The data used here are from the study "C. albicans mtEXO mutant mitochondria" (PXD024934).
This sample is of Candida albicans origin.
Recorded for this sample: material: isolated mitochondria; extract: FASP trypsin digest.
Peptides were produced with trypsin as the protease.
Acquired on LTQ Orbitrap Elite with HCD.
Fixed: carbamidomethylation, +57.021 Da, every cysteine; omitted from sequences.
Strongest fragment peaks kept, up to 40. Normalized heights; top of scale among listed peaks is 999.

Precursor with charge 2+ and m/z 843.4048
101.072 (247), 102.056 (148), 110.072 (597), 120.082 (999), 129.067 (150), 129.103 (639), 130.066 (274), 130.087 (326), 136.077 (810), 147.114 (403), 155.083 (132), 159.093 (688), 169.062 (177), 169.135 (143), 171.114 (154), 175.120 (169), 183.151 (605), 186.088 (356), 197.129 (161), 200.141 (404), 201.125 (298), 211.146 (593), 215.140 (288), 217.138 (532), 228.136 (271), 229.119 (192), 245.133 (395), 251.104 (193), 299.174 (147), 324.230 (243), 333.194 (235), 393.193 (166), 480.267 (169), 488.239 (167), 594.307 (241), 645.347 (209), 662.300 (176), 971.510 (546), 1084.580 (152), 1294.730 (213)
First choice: GQM[Oxidation]EFQELINFWK [90%]
Mass error: +1.8 ppm; From protein: Complex 1 LYR protein domain-containing protein (CAALFM_C100700WA, Q5ABD5); Position in protein: 78-90; Measured neutral mass: 1684.795 Da
Fragment matches:
101.072 247 Imm-Q
102.056 148 Imm-E
110.072 597 ?
120.082 999 Imm-F
129.067 150 ?
129.103 639 y1-H2O
130.066 274 ?
130.087 326 y1-NH3
136.077 810 ?
147.114 403 y1
155.083 132 ?
159.093 688 Imm-W
169.062 177 b2-NH3
169.135 143 ?
171.114 154 ?
175.120 169 ?
183.151 605 ?
186.088 356 b2
197.129 161 ?
200.141 404 ?
201.125 298 ?
211.146 593 ?
215.140 288 ?
217.138 532 ?
228.136 271 ?
229.119 192 ?
245.133 395 ?
251.104 193 ?
299.174 147 ?
324.230 243 ?
333.194 235 y2
393.193 166 ?
480.267 169 y3
488.239 167 ?
594.307 241 y4
645.347 209 ?
662.300 176 ?
971.510 546 ?
1084.580 152 ?
1294.730 213 ?
Apparently also in the isolation window: MIFPILPVISSPEDK (2+), giving b2 (245.133), y4 (488.239), y6 (662.300), y9 (971.510), y12 (1294.730)